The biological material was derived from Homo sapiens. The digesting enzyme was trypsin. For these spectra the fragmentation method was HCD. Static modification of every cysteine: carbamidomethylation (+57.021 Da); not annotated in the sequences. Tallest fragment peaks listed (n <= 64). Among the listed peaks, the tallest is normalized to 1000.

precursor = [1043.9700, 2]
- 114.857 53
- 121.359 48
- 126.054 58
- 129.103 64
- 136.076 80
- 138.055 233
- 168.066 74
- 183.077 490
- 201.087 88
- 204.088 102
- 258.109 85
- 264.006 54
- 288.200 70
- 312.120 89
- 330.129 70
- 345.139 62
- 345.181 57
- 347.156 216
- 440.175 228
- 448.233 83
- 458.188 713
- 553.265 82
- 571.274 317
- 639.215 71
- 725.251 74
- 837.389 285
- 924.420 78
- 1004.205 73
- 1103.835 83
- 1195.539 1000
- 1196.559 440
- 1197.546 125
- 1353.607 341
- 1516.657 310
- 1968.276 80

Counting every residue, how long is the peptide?
Peptide length = 18 residues.

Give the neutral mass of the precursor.
2085.925 Da; that is (m/z − 1.00728) times 2.

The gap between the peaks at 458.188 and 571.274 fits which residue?
The spacing of 113.086 matches leucine or isoleucine (L/I), whose residue mass is 113.084.

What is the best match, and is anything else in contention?
[Acetyl]-ASEQIYGTPSSSPYECLR (0.99)

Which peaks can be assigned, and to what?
{"288.20": "y2", "448.23": "y3", "837.39": "y6", "924.42": "y7", "1195.54": "y10", "1353.61": "y12", "1516.66": "y13", "201.09": "b2", "330.13": "b3", "458.19": "b4", "571.27": "b5", "183.08": "b2-18", "312.12": "b3-18", "440.18": "b4-18", "553.27": "b5-18", "258.11": "internal EQ", "345.14": "internal SEQ", "136.08": "immonium Y"}

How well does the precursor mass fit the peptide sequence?
The m/z calculates to 1043.9729, so the error is -2.8 ppm.

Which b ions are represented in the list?
b2, b3, b4 and b5.